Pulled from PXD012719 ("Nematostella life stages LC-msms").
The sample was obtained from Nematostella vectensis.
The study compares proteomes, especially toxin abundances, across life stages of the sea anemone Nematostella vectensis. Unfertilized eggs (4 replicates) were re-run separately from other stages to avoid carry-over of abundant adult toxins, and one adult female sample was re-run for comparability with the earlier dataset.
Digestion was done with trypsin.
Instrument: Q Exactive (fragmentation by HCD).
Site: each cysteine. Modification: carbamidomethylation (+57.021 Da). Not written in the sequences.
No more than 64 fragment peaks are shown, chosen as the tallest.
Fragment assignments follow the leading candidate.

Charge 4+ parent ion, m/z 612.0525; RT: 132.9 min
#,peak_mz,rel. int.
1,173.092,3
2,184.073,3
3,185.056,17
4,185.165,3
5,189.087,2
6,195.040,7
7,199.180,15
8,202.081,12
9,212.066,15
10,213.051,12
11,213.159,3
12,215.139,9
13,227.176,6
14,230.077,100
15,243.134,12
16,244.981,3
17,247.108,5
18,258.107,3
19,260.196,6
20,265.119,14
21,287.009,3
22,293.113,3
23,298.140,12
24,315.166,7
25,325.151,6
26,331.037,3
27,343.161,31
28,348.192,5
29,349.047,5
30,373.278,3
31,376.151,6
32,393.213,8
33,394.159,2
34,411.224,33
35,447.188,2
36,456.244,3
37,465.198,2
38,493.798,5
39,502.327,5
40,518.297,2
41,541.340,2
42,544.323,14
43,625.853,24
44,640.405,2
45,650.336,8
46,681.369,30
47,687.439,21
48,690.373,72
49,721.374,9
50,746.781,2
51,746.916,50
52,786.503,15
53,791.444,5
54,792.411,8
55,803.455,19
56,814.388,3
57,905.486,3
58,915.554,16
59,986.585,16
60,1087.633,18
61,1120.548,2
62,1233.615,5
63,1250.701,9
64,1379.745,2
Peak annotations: 650.34 y6, 721.37 y7, 792.41 y8, 348.19 b3, 518.30 b5
Top hit: LAYVALDFEQEMATAAASSSLEK
Confidence: tentative
Other possibilities: nothing close